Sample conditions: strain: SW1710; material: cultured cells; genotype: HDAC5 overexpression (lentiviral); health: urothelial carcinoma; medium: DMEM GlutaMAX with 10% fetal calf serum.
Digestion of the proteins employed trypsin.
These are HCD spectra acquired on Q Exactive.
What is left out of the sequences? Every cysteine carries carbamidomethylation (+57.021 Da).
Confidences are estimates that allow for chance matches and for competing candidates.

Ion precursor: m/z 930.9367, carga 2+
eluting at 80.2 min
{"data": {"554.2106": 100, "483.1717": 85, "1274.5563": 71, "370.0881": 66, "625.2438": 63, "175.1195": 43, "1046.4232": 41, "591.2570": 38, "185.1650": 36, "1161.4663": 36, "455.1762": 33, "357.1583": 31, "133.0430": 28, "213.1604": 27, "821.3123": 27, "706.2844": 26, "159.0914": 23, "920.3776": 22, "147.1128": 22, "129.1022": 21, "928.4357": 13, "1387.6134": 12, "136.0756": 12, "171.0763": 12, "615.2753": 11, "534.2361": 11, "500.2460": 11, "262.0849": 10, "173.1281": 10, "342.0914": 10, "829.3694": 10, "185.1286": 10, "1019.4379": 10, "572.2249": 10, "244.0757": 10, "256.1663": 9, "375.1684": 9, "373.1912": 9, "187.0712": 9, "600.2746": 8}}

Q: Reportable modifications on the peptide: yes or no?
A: No.

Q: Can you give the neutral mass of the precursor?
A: 1859.859 Da; that is (m/z − 1.00728) times 2.

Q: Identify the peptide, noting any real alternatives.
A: LVCTILDTCGQYFDR
Reliability: very high

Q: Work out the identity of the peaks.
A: 133.0430 = C(cam) immonium; 136.0756 = Y immonium; 175.1195 = y1; 185.1650 = a2; 213.1604 = b2; 357.1583 = int. CTI-H2O; 373.1912 = b3; 375.1684 = int. CTI; 572.2249 = y9-H2O(2+); 600.2746 = y4; 1046.4232 = y8; 1161.4663 = y9; 1274.5563 = y10; 1387.6134 = y11

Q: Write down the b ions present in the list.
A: b2 and b3.

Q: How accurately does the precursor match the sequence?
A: The calculated m/z is 930.9346, so the error is +2.3 ppm.

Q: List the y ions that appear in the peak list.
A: y1, y4, y8, y9, y10 and y11.

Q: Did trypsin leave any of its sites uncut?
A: It has none.